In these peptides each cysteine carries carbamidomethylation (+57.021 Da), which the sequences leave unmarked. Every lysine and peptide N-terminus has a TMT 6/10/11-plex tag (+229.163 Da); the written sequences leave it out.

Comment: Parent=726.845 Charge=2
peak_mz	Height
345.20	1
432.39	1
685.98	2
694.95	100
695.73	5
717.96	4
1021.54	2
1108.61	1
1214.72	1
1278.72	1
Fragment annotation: y3+ +QER = 432.39; y9+ = 1108.61; b1+ +D = 345.20; b7+ = 1021.54; b9+ +QE = 1278.72; p-H2O++ = 717.96
Putative peptide: DEM(ox)VATEQER, probability 90%
Modified residues: oxidation on M3; Elemental formula: C55[13C]4H98N15[15N]O24S; Theoretical neutral mass: 1451.6765 Da; Intensity explained: 9%; Protein match: Sarcoplasmic/endoplasmic reticulum calcium ATPase 2 (Atp2a2, O55143); Residues: 237-246; Taxon: Mus musculus; Precursor neutral mass: 1451.675 Da; Stretches of unproven order: E2-E7, Q8-E9

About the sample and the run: This one is from Mus musculus. Conditions of this sample: strain: Diversity Outbred; material: heart; mixed in run: 10 mice of ages 6, 12 and 18 months, both sexes. Cleavage enzyme: trypsin. The instrument was Orbitrap Fusion, and the fragmentation method was CID. Low-resolution MS/MS; allow 0.5 m/z on fragment masses.